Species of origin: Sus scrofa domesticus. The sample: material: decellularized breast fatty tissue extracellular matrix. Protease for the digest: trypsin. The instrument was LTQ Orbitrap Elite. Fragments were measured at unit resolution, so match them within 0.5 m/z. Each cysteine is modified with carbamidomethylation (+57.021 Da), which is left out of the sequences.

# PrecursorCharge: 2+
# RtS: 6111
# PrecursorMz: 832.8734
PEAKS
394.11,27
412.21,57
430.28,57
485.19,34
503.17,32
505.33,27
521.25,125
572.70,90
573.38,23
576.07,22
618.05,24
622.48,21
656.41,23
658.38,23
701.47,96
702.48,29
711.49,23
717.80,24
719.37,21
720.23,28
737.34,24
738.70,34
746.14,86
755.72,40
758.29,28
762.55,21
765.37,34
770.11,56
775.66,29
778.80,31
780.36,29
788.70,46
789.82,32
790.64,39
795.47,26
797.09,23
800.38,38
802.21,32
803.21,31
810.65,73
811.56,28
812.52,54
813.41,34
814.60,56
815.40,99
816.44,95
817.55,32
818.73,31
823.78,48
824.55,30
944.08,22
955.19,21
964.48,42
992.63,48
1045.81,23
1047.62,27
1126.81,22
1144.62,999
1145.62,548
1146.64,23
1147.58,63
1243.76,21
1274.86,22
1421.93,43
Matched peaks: y4 (505.33), y6 +PV (701.47), y7 +D (816.44), y9 +CA (1047.62), y10 +P (1144.62), y10++ (572.70), y11 +V (1243.76), y13++ +SC (746.14), b5 (521.25), b9 (964.48), b5-H2O (503.17), a4 (394.11), y7 13C (817.55), y10 13C (1145.62)
Best hit: SSSCVPCADPVNFPK
Assignment confidence: 99%
PTMs: only the fixed ones
Cleavages seen: 7 of 14
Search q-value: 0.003
Termini: one end was not made by the enzyme